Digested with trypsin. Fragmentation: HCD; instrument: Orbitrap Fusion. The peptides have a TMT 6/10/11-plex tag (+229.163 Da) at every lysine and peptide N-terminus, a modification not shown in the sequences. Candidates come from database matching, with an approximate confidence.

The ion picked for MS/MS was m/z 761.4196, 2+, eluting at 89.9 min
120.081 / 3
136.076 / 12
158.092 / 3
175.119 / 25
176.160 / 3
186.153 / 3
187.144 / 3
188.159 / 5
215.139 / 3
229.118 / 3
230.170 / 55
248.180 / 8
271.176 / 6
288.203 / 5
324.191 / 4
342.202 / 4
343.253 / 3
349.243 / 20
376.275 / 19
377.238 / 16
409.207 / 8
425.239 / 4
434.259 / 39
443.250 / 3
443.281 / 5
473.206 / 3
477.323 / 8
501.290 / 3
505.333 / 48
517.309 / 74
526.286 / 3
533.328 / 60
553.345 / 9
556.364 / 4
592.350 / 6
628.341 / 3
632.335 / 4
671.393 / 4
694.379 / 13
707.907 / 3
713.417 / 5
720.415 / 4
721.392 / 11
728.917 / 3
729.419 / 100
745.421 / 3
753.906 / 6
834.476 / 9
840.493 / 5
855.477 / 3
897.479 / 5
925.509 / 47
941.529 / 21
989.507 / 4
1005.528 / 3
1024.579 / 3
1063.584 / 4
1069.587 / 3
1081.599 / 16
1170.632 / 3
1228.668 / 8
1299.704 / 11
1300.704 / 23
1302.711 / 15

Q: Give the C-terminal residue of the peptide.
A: Arginine, i.e. R.

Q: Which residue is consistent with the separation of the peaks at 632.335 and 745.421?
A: Subtraction gives 113.086, which matches the residue mass of leucine or isoleucine (L/I) (113.084).

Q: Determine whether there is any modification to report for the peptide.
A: Yes, it carries oxidation on M5.

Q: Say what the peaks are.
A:
- 120.081: immonium F
- 158.092: y1-NH3
- 175.119: y1
- 230.170: intact tag
- 271.176: y2-NH3
- 288.203: y2
- 349.243: a1
- 377.238: b1
- 434.259: b2
- 473.206: int. PM[Oxidation]LD
- 505.333: a3
- 517.309: y5
- 533.328: b3
- 632.335: y6
- 713.417: b5-CH4SO
- 729.419: precursor-CH4SO++
- 745.421: y7
- 925.509: y9-CH4SO
- 941.529: b7-CH4SO
- 989.507: y9
- 1005.528: b7
- 1024.579: y10-CH4SO
- 1069.587: b9-CH4SO
- 1081.599: y11-CH4SO
- 1170.632: b10-CH4SO

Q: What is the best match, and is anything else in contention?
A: FGVPM[Oxidation]LDAGTIR
Conf.: 99%

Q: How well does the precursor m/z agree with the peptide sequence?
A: Compared with the calculated m/z (761.4185), the error amounts to +1.5 ppm.

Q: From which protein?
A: LP03547p (Srlp, Q9VG69), residues 181 to 192.

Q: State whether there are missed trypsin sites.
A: Count: 0.